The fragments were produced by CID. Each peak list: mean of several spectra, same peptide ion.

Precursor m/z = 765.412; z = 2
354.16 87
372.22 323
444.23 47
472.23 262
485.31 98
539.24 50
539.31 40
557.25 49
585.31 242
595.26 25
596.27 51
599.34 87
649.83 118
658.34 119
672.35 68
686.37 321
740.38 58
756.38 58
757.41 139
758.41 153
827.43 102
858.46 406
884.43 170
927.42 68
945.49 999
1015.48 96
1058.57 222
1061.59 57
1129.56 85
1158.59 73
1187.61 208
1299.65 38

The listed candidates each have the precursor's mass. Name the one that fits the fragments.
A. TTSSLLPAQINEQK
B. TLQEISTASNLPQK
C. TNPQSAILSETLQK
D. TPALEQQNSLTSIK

B = TLQEISTASNLPQK. Matches among the b and y ions: 0 for A, 14 for B, 0 for C and 0 for D.

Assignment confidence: confident
Peak identities: 372.22: y3+, 444.23: a4+, 472.23: b4+, 485.31: y4+, 585.31: b5+, 599.34: y5+, 649.83: y12-NH3++, 658.34: y12++, 672.35: b6+, 686.37: y6+, 740.38: y7-NH3+, 757.41: y7+, 858.46: y8+, 945.49: y9+, 1058.57: y10+, 1158.59: b11+, 1187.61: y11+